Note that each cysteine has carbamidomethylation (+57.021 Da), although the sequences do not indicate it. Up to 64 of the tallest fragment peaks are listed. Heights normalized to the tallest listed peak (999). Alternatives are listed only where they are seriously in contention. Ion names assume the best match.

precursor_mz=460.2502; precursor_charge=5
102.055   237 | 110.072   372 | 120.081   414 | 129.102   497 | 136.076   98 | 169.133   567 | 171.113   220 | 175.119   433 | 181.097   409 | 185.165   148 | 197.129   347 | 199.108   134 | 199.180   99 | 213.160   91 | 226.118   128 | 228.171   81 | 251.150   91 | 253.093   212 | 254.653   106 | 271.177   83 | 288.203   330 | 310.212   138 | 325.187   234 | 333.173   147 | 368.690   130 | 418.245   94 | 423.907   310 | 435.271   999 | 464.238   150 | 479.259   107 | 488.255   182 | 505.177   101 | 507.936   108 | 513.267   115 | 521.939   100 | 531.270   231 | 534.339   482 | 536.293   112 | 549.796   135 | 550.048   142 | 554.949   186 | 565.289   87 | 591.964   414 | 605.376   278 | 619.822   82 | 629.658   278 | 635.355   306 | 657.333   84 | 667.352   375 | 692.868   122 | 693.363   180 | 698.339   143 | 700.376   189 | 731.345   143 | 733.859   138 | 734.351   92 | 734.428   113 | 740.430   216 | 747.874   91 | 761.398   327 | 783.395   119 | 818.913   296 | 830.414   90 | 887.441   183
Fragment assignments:
435.271 y3
169.133 PV-28 internal
534.339 y4
175.119 y1
591.964 y14^3+
120.081 F immonium
181.097 b2-18
667.352 y16^3+
110.072 H immonium
197.129 PV internal
288.203 y2
761.398 y12^2+
423.907 y10^3+
635.355 y10^2+
818.913 y13^2+
605.376 y5
629.658 y15^3+
102.055 E immonium
171.113 a2
253.093 HD internal
700.376 y17^3+
887.441 y14^2+
185.165 VL-28 internal
310.212 PVL internal
199.108 b2
692.868 y11^2+
536.293 ERLH internal
507.936 y12^3+
479.259 LLHD internal
505.177 HDHD internal
521.939 b13^3+
418.245 y3-17
251.150 LH internal
213.160 VL internal
657.333 b11^2+
271.177 y2-17
Peptide call: TPVLLHDHDERLHEAVFLR
Conf.: 99%
Formula: C103H161N31O29
Calculated mass: 2296.2076 Da
Precursor error: +3.0 ppm
Cleavages seen: 15 of 18
Protein: Aminoacylase-1 (ACY1, Q03154)
Residues: 368-386
Stretches of unproven order: T1-P2, E10-R11, L12-H13

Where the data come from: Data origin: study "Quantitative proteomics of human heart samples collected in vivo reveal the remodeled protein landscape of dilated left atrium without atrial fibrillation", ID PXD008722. The sample derives from Homo sapiens. The sample: material: right atrium biopsy; clinical group: mitral valve regurgitation; fraction: 7. Proteolysis: trypsin. Run on Q Exactive, fragmented with HCD.